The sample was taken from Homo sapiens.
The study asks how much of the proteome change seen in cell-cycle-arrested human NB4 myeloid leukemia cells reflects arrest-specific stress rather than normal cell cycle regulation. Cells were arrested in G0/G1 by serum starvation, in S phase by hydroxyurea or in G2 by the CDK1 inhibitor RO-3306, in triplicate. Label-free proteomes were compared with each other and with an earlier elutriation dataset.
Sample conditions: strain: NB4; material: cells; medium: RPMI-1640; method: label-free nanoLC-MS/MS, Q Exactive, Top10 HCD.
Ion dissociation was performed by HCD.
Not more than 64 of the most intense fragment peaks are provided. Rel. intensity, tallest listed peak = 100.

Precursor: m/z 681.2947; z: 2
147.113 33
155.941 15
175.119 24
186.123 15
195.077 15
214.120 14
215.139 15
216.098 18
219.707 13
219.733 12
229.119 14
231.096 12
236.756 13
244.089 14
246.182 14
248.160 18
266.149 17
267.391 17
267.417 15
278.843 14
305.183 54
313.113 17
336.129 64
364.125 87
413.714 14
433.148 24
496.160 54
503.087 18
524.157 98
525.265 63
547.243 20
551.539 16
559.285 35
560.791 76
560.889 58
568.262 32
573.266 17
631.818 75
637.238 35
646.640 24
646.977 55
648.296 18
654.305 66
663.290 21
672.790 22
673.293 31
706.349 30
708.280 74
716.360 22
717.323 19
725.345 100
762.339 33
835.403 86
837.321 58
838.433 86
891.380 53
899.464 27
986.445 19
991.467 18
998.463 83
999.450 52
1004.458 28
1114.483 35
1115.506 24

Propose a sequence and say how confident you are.
[Gln->pyro-Glu]-QDHC[Carbamidomethyl]LAEGYGTK (confidence 99%)

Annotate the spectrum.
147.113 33 [y1]
155.941 15 [?]
175.119 24 [?]
186.123 15 [?]
195.077 15 [?]
214.120 14 [?]
215.139 15 [?]
216.098 18 [?]
219.707 13 [?]
219.733 12 [?]
229.119 14 [?]
231.096 12 [?]
236.756 13 [?]
244.089 14 [?]
246.182 14 [?]
248.160 18 [y2]
266.149 17 [?]
267.391 17 [?]
267.417 15 [?]
278.843 14 [?]
305.183 54 [y3]
313.113 17 [?]
336.129 64 [a3]
364.125 87 [b3]
413.714 14 [?]
433.148 24 [?]
496.160 54 [a4]
503.087 18 [?]
524.157 98 [b4]
525.265 63 [y5]
547.243 20 [?]
551.539 16 [?]
559.285 35 [?]
560.791 76 [?]
560.889 58 [?]
568.262 32 [y10^2]
573.266 17 [?]
631.818 75 [?]
637.238 35 [b5]
646.640 24 [?]
646.977 55 [?]
648.296 18 [?]
654.305 66 [y6]
663.290 21 [?]
672.790 22 [parent-NH3^2]
673.293 31 [parent-NH3^2 M+1]
706.349 30 [?]
708.280 74 [b6]
716.360 22 [?]
717.323 19 [?]
725.345 100 [y7]
762.339 33 [?]
835.403 86 [?]
837.321 58 [b7]
838.433 86 [y8]
891.380 53 [?]
899.464 27 [?]
986.445 19 [?]
991.467 18 [?]
998.463 83 [y9]
999.450 52 [?]
1004.458 28 [?]
1114.483 35 [?]
1115.506 24 [?]

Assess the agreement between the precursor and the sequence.
The computed m/z is 681.2932; the error is therefore +2.3 ppm.

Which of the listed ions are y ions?
y1, y2, y3, y5, y6, y7, y8, y9 and y10.

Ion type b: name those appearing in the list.
b3, b4, b5, b6 and b7.

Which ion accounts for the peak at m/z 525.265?
Ion y5 is the peak at m/z 525.265: the last 5 residues (GYGTK), charge 1+.